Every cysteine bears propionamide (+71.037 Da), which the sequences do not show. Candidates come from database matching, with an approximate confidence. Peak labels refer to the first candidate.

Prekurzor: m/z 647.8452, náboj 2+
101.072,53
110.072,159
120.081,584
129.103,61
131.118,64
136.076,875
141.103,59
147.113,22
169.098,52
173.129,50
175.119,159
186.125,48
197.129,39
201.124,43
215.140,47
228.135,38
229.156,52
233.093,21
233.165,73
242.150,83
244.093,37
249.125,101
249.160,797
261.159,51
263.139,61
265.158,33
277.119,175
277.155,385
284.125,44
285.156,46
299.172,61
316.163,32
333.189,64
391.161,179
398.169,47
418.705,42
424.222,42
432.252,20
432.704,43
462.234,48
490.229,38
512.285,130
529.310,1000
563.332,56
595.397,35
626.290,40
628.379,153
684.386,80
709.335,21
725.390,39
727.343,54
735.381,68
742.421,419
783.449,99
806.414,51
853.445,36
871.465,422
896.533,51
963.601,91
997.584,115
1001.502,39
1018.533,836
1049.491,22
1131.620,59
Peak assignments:
mz,ion
175.12,y1
333.19,y3
529.31,y5
265.16,y5^2
628.38,y6
742.42,y7
871.47,y8
1018.53,y9
1131.62,y10
277.16,b2
424.22,b3
316.16,y3-NH3
512.29,y5-NH3
725.39,y7-NH3
1001.50,b9-H2O
249.16,a2
197.13,int(VP)
233.17,int(LF-CO)
244.09,int(EN)
249.13,int(FE-CO)
261.16,int(LF)
277.12,int(FE)
391.16,int(FEN)
490.23,int(FENV)
120.08,F immonium
136.08,Y immonium
Rank 1: YLFENVPVGTR - 0.99
Modifications: none
Chemical formula: C60H91N15O17
Mass error: +3.2 ppm
Intensity explained: 76%
Cleavages seen: 8 of 10
Neutral mass: 1293.676 Da
Order not fixed by the main ion series: P7-V8, G9-T10

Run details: Digestion of the proteins employed trypsin. What were the spectra measured on? Q Exactive.